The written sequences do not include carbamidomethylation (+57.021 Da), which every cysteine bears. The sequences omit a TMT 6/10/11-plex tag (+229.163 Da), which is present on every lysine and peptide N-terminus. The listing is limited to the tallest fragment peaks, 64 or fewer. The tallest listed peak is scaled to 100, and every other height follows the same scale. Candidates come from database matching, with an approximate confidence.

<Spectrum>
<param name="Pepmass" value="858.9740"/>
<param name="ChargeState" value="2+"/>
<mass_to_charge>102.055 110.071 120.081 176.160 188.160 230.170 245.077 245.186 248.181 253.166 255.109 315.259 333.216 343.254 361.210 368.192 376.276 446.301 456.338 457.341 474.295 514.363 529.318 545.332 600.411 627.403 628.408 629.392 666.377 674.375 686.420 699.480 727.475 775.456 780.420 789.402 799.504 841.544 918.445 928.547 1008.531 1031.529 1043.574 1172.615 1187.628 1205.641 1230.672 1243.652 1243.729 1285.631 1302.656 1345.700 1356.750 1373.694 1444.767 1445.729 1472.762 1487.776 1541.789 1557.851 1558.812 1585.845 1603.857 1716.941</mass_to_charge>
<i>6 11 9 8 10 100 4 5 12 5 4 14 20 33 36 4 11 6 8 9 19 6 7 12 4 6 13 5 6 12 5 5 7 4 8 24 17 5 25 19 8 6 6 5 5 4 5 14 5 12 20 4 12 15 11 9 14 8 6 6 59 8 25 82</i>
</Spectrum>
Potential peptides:
1. MLAEDELRDAVLL [near certain]
Modified residues: only the fixed ones
Molecular formula: C72[13C]4H130N17[15N]O24S
Calculated monoisotopic mass: 1715.9331 Da
Precursor error: +0.2 ppm
Cleavages seen: 12 of 12
Specificity: one end was not made by the enzyme
Residues the ladder does not order: none
Explained peaks:
whole tag	230.170
prec	1716.941
b1	361.210
b6	918.445
b5	789.402
a1	333.216
b9	1302.656
b2	474.295
y8	928.547
y7	799.504
b10	1373.694
y11	1243.652
b11	1472.762
y12	1356.750
b3	545.332
b4	674.375
b9-NH3	1285.631
a11	1444.767
b12	1585.845
a2	446.301
b7	1031.529
immonium E	102.055
y9	1043.574
a12	1557.851
y6	686.420
y10	1172.615
b8	1187.628
y2	245.186
a10	1345.700

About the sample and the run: The biological material was derived from Homo sapiens. Recorded for this sample: material: esophageal biopsy; multiplexed: Barrett's esophagus, paired adjacent normal and non-Barrett's control biopsies. Digest: trypsin. Spectrometer: Q Exactive HF-X. Fragment m/z values are singly charged equivalents where a charge could be assigned, and as recorded otherwise.